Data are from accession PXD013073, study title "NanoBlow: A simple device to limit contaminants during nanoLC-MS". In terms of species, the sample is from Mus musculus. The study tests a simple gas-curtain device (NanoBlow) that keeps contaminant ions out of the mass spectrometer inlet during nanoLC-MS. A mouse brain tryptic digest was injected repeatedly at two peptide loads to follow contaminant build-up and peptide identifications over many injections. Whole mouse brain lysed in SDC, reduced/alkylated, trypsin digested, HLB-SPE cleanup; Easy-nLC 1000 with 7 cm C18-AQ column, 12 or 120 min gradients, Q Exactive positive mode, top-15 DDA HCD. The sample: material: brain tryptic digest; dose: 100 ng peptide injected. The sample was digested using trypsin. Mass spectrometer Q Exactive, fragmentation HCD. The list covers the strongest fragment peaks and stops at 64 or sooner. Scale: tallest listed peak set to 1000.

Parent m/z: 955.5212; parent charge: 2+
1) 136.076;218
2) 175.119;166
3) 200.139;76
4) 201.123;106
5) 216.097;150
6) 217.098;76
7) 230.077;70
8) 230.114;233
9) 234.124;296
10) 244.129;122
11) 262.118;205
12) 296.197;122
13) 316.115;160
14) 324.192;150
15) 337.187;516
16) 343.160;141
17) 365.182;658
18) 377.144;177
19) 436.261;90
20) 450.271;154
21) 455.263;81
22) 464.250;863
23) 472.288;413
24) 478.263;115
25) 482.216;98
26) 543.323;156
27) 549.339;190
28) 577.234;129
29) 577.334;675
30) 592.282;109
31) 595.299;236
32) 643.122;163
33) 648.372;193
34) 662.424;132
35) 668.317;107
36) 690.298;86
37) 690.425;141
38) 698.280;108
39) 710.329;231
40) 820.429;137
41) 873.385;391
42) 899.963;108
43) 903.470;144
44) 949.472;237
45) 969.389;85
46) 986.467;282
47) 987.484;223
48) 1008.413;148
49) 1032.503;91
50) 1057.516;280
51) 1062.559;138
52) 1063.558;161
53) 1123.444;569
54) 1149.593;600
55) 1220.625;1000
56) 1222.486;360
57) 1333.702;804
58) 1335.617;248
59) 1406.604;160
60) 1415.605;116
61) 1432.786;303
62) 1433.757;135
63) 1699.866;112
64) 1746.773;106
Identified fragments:
175.119: y1 +R
472.288: y4 +PLS
543.323: y5 +A
820.429: y7 +NY
949.472: y8 +E
1062.559: y9 +L
1149.593: y10 +S
1220.625: y11 +A
1333.702: y12 +I
1432.786: y13 +V
365.182: b4
478.263: b5 +L
577.334: b6 +V
690.425: b7 +I
455.263: y4-NH3
337.187: a4
450.271: a5
549.339: a6
662.424: a7
464.250: internal PN(-nh3)GLV
136.076: imm(Y)
1063.558: y9 isotope
Proposed sequence: LPN(-nh3)GLVIASLENYAPLSR
Est. probability: 70%